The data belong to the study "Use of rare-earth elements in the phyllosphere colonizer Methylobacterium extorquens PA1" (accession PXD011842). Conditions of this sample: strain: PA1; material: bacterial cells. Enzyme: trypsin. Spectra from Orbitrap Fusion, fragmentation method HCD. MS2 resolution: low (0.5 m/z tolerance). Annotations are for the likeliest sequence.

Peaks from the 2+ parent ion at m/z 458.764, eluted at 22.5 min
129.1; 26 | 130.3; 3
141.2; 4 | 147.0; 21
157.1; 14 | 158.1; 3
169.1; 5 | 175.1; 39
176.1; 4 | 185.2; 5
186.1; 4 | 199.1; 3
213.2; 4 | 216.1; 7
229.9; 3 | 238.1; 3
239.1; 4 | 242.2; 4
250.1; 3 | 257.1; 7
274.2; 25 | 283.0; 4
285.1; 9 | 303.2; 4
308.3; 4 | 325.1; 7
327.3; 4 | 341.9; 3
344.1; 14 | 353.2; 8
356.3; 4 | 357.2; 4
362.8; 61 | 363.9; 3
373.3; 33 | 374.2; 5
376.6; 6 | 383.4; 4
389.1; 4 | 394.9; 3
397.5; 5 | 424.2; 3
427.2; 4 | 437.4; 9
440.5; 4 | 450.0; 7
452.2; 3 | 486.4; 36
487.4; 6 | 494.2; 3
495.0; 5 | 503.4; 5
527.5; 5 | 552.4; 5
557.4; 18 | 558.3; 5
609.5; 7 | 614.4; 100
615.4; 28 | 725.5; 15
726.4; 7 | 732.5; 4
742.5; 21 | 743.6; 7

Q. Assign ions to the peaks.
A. 147.0 [a2]; 157.1 [b2-H2O or y1-H2O]; 175.1 [b2 or y1]; 274.2 [y2]; 285.1 [b3-H2O]; 303.2 [b3]; 356.3 [y3-NH3]; 373.3 [y3]; 374.2 [y3+i]; 486.4 [y4]; 487.4 [y4+i]; 557.4 [y5]; 558.3 [y5+i]; 614.4 [y6]; 615.4 [y6+i]; 725.5 [y7-NH3 or b8-NH3]; 742.5 [y7]; 743.6 [y7+i]

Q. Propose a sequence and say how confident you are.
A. SSQGALVVR 99%

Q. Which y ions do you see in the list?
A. y2, y3, y4, y5, y6 and y7.

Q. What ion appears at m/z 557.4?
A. m/z 557.4, ion y5, the last 5 residues (ALVVR), charge 1+.

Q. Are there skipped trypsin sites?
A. It has none.